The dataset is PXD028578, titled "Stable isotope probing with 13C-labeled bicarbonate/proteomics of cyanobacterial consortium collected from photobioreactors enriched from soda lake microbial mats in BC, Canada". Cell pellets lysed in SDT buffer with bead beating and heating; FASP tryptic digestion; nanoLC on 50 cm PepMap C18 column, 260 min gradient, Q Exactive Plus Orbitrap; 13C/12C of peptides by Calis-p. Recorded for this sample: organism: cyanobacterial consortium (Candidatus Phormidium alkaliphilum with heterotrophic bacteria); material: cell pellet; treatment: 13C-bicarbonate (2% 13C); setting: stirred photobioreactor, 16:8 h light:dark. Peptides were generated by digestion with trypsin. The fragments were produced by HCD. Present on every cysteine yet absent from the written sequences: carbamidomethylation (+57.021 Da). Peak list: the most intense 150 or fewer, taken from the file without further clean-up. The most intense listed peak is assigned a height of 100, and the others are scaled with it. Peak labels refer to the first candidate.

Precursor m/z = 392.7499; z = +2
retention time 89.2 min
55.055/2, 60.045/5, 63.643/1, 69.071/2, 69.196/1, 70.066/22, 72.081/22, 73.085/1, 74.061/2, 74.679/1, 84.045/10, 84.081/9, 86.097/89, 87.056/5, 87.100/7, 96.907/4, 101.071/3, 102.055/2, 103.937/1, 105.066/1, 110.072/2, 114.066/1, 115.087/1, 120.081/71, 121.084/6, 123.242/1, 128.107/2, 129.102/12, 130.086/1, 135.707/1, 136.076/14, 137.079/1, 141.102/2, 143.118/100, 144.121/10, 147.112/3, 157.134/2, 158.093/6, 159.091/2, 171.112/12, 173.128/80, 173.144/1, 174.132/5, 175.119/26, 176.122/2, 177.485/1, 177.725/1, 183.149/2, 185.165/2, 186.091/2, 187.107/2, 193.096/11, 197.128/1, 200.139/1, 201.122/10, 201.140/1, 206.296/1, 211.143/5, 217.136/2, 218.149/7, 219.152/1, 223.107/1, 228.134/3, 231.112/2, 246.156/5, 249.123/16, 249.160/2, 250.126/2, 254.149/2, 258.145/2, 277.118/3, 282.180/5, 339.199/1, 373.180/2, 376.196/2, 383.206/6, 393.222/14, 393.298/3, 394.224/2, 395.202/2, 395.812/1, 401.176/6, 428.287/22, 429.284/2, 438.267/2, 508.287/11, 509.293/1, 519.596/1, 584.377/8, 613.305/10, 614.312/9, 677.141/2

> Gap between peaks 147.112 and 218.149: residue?
For a gap of 71.037, the match is alanine (A), with residue mass 71.037.

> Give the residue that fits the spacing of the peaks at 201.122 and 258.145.
They sit 57.023 apart, and that matches glycine (G) (residue mass 57.021).

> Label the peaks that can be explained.
y(1) 147.112, y(2) 218.149, y(4) 428.287, y(6) 584.377, b(2) 201.122, b(3) 258.145, y(1)-H2O 129.102, y(1)-NH3 130.086, y(2)-H2O 200.139, b(4)-H2O 339.199, a(1) 60.045, a(2) 173.128, GVP internal 254.149, PLA internal 282.180, P immonium 70.066, V immonium 72.081, K-NH3 immonium 84.081, L/I immonium 86.097, V immonium M+1 73.085, L/I immonium M+1 87.100, a(2) M+1 174.132, y(2) M+1 219.152

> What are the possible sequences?
SIGVPLAK 0.95

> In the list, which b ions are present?
b2 and b3.

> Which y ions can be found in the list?
y1, y2, y4 and y6.

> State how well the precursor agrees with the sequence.
Calc. m/z 392.7500, error -0.2 ppm.